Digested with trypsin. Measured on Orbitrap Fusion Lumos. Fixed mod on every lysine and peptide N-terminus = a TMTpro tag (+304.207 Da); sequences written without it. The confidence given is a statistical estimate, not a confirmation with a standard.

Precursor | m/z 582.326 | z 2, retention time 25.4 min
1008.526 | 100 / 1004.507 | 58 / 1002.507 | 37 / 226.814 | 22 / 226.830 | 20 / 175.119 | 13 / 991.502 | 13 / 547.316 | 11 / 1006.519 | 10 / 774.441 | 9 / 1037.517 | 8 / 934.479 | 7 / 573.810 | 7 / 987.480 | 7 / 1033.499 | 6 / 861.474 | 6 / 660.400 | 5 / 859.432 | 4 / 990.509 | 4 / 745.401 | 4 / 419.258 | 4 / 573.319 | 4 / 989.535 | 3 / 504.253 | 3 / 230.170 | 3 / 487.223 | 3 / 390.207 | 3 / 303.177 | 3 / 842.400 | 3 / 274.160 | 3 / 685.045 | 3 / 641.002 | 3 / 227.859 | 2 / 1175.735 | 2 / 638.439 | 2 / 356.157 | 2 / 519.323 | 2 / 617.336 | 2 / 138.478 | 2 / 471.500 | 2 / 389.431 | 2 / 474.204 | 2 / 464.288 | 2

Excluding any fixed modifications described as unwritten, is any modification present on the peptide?
None.

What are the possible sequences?
NQLNSQR (confidence 99%)

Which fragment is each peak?
175.119	y1
303.177	y2
390.207	y3
419.258	b1
487.223	y4-NH3
504.253	y4
519.323	a2
547.316	b2
573.319	precursor-H2O++
573.810	precursor-NH3++
617.336	y5
660.400	b3
745.401	y6
774.441	b4
861.474	b5
989.535	b6

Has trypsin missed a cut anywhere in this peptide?
None present.

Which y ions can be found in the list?
y1, y2, y3, y4, y5 and y6.

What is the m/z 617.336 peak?
For m/z 617.336, the assignment is y5: the last 5 residues (LNSQR), charge 1+.

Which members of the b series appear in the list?
b1, b2, b3, b4, b5 and b6.